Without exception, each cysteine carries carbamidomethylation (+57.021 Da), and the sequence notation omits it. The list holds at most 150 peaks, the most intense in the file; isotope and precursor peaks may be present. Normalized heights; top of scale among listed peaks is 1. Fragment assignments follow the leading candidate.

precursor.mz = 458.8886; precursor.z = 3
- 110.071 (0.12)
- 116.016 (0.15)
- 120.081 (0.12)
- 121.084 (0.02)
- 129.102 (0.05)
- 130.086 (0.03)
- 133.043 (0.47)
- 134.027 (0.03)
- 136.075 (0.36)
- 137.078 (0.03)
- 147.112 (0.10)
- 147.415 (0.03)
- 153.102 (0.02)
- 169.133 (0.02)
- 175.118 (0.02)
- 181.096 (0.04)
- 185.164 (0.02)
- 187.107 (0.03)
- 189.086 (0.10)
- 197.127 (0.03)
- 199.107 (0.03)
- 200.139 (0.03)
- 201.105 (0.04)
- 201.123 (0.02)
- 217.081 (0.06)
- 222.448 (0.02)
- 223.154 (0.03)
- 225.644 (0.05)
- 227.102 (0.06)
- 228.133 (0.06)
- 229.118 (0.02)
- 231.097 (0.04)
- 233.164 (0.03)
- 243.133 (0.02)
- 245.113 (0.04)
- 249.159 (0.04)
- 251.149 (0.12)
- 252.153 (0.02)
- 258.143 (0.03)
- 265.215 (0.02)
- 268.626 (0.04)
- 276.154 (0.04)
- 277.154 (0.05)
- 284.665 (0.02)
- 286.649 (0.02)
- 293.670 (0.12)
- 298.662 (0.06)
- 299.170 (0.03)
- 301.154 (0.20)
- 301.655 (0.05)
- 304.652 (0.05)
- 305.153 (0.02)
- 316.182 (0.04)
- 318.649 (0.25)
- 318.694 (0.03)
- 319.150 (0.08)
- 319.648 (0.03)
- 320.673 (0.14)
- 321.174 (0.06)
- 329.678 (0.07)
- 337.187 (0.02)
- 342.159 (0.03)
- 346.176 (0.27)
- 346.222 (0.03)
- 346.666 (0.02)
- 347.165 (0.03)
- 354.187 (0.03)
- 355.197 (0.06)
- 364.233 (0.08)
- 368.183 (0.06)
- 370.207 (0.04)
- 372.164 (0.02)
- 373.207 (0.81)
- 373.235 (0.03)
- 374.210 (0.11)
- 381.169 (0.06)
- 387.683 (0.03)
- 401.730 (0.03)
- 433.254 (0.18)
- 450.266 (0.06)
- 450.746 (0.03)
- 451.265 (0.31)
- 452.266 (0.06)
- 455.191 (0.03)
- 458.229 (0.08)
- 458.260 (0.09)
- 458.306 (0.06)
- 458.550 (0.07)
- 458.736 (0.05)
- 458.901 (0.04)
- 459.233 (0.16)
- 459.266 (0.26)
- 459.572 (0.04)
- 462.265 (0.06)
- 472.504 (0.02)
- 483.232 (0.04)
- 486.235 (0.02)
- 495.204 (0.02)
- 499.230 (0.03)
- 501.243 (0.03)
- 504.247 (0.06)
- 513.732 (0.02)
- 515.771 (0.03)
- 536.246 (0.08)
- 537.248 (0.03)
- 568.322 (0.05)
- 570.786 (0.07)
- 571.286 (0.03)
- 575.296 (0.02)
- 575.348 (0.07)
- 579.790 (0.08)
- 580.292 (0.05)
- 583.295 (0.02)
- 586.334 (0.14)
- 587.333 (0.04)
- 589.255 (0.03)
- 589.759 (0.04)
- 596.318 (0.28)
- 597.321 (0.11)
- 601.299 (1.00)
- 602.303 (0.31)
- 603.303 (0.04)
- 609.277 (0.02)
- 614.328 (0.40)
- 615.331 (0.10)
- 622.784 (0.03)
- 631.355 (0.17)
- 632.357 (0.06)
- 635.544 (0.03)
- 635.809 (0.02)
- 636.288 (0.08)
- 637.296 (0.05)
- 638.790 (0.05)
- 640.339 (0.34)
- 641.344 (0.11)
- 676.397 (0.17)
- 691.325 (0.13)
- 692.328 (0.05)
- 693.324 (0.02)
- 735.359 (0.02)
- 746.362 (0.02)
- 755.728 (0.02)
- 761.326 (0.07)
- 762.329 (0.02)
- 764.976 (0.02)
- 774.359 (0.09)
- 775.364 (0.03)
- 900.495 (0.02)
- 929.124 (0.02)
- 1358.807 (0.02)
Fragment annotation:
* 147.112 = y1 +K
* 276.154 = y2 +E
* 373.207 = y3 +P
* 187.107 = y3 2+
* 504.247 = y4 +M
* 601.299 = y5 +P
* 301.154 = y5 2+
* 761.326 = y6 +C
* 381.169 = y6 2+
* 251.149 = b2 +HL
* 364.233 = b3 +L
* 451.265 = b4 +S
* 614.328 = b5 +Y
* 774.359 = b6 +C
* 387.683 = b6 2+
* 129.102 = y1-H2O
* 130.086 = y1-NH3
* 258.143 = y2-H2O
* 355.197 = y3-H2O
* 486.235 = y4-H2O
* 372.164 = y6-H2O 2+
* 346.222 = b3-H2O
* 433.254 = b4-H2O
* 596.318 = b5-H2O
* 298.662 = b5-H2O 2+
* 223.154 = a2
* 586.334 = a5
* 746.362 = a6
* 199.107 = PE-CO internal
* 201.123 = LS internal
* 227.102 = PE internal
* 455.191 = PMPE internal
* 110.071 = imm. H
* 133.043 = imm. C(cam)
* 136.075 = imm. Y
* 137.078 = imm. Y 13C
* 252.153 = b2 13C
* 301.655 = y5 2+ 13C
* 374.210 = y3 13C
* 452.266 = b4 13C
* 587.333 = a5 13C
* 597.321 = b5-H2O 13C
* 602.303 = y5 13C
* 603.303 = y5 13C2
* 615.331 = b5 13C
* 762.329 = y6 13C
* 775.364 = b6 13C
Match: HLLSYCPMPEK
Confidence in the match: 99%
Theoretical neutral mass: 1373.6472 Da; Precursor mass error: -2.3 ppm; Explained intensity: 52%; Bond coverage: 9 of 10; Neutral mass: 1373.644 Da

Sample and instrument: Conditions of this sample: run type: standard. Which fragmentation method? HCD. No biological sample was used; the peptides were synthesised.